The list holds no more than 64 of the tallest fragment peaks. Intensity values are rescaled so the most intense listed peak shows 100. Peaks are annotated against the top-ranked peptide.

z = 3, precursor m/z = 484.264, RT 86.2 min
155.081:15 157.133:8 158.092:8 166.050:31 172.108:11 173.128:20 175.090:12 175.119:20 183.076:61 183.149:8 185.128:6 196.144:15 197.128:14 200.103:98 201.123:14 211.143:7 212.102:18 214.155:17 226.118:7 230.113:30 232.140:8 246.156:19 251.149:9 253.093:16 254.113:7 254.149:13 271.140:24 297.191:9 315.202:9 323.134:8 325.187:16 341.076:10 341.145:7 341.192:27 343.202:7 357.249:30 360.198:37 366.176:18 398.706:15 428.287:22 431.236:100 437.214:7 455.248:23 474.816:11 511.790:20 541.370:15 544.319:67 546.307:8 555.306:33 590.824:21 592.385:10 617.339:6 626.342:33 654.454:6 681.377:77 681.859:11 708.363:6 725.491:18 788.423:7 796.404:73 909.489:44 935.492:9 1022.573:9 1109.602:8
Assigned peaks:
mz,ion
175.119,y1
232.140,y2
360.198,y4
431.236,y5
544.319,y6
681.377,y7
341.192,y7(2+)
796.404,y8
398.706,y8(2+)
909.489,y9
455.248,y9(2+)
1022.573,y10
511.790,y10(2+)
1109.602,y11
555.306,y11(2+)
590.824,y12(2+)
626.342,y13(2+)
200.103,b2
271.140,b3
158.092,y1-NH3
617.339,y13-H2O(2+)
681.859,y14-NH3(2+)
183.076,b2-NH3
254.113,b3-NH3
172.108,a2
157.133,internal-LA-CO
173.128,internal-SL-CO
185.128,internal-LA
201.123,internal-SL
212.102,internal-AAS-H2O
230.113,internal-AAS
251.149,internal-HL
253.093,internal-DH
366.176,internal-LDH
437.214,internal-DHLA
Candidate: AQAASLLDHLAGAGR - very high, 99%
Modifications: none
Chemical formula: C61H103N21O20
Bonds covered: 12 of 14
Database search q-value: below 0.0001
Source protein: LAO/AO transport system ATPase (SPO0973, Q5LUT0)
Residues: 34-48
Organism: Ruegeria pomeroyi
Stretches of unproven order: A1-Q2, G12-A13
Likely co-fragmented peptide: QIALIAPIK, charge 2, m/z 483.82; its peaks: y3 357.249, y4 428.287, y5 541.370, y6 654.454, y7 725.491

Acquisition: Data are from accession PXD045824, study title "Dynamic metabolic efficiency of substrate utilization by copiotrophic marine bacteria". The study covers Alteromonas macleodii and Ruegeria pomeroyi DSS-3. Conditions of this sample: strain: DSS-3; material: cells; medium: acetate. The peptides come from proteins digested with trypsin. Measurements were performed with Orbitrap Fusion as the instrument.